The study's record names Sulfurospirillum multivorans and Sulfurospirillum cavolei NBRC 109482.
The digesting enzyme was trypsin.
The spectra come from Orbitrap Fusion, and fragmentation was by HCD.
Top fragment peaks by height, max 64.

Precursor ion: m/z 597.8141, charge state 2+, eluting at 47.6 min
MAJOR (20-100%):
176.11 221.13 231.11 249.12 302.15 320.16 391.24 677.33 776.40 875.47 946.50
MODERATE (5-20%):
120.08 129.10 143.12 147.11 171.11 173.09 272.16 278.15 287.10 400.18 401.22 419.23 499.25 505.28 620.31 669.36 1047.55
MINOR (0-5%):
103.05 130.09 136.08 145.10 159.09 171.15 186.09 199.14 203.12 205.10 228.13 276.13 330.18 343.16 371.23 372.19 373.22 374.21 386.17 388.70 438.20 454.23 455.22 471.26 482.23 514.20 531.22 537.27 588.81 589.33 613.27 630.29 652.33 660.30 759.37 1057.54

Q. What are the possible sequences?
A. {"FTAVVGDNLMK": 0.99}

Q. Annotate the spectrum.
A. [(120.08, "imm(F)"), (129.10, "y1-H2O"), (130.09, "y1-NH3"), (143.12, "int AV-CO"), (145.10, "int TA-CO"), (147.11, "y1"), (171.11, "int AV"), (171.15, "int VV-CO"), (173.09, "int TA"), (199.14, "int VV"), (221.13, "a2"), (228.13, "int NL"), (231.11, "b2-H2O"), (249.12, "b2"), (272.16, "int TAV"), (278.15, "y2"), (287.10, "int GDN"), (302.15, "b3-H2O"), (320.16, "b3"), (343.16, "int DNL"), (371.23, "int TAVV"), (374.21, "y3-NH3"), (386.17, "int VGDN"), (388.70, "y7(2+)"), (391.24, "y3"), (400.18, "int GDNL"), (401.22, "b4-H2O"), (419.23, "b4"), (505.28, "y4"), (588.81, "prec-H2O(2+)"), (620.31, "y5"), (660.30, "y6-NH3"), (677.33, "y6"), (759.37, "y7-NH3"), (776.40, "y7"), (875.47, "y8"), (946.50, "y9"), (1047.55, "y10")]

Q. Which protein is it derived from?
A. 4-hydroxy-4-methyl-2-oxoglutarate aldolase (rraA, A0AA86AMS2, Sulfurospirillum multivorans), residues 69 to 79.

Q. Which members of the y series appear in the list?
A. y1, y2, y3, y4, y5, y6, y7, y8, y9 and y10.